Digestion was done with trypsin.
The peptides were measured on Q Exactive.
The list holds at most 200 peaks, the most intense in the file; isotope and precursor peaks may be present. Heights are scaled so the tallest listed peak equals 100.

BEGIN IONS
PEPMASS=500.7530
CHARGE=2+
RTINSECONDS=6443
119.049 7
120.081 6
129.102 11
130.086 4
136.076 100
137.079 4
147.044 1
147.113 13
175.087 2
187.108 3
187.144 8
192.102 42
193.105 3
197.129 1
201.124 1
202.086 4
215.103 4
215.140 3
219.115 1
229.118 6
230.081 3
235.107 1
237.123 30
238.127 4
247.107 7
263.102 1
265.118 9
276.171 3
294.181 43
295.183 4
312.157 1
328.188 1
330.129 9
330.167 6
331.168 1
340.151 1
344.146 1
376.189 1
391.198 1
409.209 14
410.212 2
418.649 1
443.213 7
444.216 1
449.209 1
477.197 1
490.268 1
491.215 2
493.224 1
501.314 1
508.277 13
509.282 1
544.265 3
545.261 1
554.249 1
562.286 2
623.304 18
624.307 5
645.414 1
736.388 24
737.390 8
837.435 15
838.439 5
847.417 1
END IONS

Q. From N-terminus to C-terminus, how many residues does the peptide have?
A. The peptide has 8 residues.

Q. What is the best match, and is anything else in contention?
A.
- YTLDVDFK (prob. 0.99)

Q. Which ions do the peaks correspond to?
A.
| m/z | ion |
|---|---|
| 147.113 | y(1) |
| 294.181 | y(2) |
| 409.209 | y(3) |
| 508.277 | y(4) |
| 623.304 | y(5) |
| 312.157 | y(5)^2+ |
| 736.388 | y(6) |
| 837.435 | y(7) |
| 265.118 | b(2) |
| 493.224 | b(4) |
| 129.102 | y(1)-18 |
| 130.086 | y(1)-17 |
| 276.171 | y(2)-18 |
| 391.198 | y(3)-18 |
| 490.268 | y(4)-18 |
| 247.107 | b(2)-18 |
| 237.123 | a(2) |
| 187.108 | int DV-28 |
| 187.144 | int TL-28 |
| 197.129 | int TL-18 |
| 201.124 | int LD-28 |
| 215.103 | int DV |
| 215.140 | int TL |
| 229.118 | int LD |
| 235.107 | int DF-28 |
| 263.102 | int DF |
| 328.188 | int LDV |
| 330.129 | int DVD |
| 330.167 | int TLD |
| 443.213 | int LDVD |
| 477.197 | int DVDF |
| 120.081 | immonium F |
| 136.076 | immonium Y |
| 137.079 | immonium Y 13C |
| 238.127 | a(2) 13C |
| 295.183 | y(2) 13C |
| 331.168 | int TLD 13C |
| 410.212 | y(3) 13C |
| 444.216 | int LDVD 13C |
| 509.282 | y(4) 13C |
| 624.307 | y(5) 13C |
| 737.390 | y(6) 13C |
| 838.439 | y(7) 13C |

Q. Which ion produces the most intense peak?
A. The peak at m/z 136.076 belongs to immonium Y, i.e. the immonium ion of tyrosine.

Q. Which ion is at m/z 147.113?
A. The peak at m/z 147.113 is y(1): the last residue (K), charge 1+.

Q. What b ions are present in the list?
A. b2 and b4.

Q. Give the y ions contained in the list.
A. y1, y2, y3, y4, y5, y6 and y7.